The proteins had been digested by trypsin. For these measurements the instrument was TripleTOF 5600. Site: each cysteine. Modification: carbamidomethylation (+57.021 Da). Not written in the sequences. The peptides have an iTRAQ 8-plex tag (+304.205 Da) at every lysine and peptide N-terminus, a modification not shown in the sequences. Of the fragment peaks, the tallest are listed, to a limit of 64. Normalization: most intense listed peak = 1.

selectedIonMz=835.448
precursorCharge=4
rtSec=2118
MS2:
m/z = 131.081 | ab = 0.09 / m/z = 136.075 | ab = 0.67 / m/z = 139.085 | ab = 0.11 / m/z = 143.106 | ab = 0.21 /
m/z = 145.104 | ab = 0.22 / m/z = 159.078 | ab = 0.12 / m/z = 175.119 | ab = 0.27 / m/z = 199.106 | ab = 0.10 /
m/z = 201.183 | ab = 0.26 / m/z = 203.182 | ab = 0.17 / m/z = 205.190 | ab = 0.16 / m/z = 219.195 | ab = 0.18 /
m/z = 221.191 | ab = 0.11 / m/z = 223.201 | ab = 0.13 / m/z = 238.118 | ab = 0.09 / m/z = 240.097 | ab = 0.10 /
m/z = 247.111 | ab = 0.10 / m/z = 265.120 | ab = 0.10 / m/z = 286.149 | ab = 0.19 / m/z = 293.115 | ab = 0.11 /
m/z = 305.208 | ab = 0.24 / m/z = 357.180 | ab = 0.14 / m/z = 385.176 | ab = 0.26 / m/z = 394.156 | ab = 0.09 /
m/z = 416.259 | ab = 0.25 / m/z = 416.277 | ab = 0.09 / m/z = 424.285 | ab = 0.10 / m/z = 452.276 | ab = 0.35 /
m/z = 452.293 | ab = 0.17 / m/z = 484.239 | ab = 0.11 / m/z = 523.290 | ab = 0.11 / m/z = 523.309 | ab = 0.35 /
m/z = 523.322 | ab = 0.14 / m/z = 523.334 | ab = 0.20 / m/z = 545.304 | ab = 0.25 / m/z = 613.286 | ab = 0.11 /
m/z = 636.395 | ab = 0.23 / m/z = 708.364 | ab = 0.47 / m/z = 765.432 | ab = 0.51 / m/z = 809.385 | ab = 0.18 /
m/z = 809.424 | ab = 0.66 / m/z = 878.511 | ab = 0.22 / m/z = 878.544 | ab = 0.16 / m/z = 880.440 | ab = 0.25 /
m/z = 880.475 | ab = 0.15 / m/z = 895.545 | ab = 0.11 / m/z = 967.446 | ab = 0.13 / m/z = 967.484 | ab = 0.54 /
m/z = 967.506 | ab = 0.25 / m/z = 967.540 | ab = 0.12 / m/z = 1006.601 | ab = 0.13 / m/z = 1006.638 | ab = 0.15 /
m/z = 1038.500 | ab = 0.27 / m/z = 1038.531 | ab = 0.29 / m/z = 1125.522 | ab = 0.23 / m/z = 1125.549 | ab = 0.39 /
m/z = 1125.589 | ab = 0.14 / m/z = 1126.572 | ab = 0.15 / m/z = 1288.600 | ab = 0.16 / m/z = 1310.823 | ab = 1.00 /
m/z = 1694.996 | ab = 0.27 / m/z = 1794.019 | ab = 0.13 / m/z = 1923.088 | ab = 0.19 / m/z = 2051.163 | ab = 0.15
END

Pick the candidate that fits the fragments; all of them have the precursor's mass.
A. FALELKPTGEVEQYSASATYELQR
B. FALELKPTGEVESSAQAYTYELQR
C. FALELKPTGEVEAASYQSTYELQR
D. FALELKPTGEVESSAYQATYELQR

Choice A (FALELKPTGEVEQYSASATYELQR). Series b and y, matched ions: 20 for A, 13 for B, 13 for C and 14 for D.

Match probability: 0.99
Explained peaks: y1+ at 175.119 | y3+ at 416.259 | y4+ at 545.304 | y5+ at 708.364 | y6+ at 809.424 | y7+ at 880.440 | y8+ at 967.484 | y8++ at 484.239 | y9+ at 1038.531 | y10+ at 1125.549 | y11+ at 1288.600 | b1+ at 452.276 | b2+ at 523.322 | b3+ at 636.395 | b4+ at 765.432 | b5+ at 878.544 | b6+ at 1310.823 | b10+ at 1694.996 | b12+ at 1923.088 | b13+ at 2051.163 | y2-NH3+ at 286.149 | a1+ at 424.285 | int. TG-CO at 131.081 | int. TG at 159.078 | int. PT at 199.106 | int. TYE at 394.156 | imm(Y) at 136.075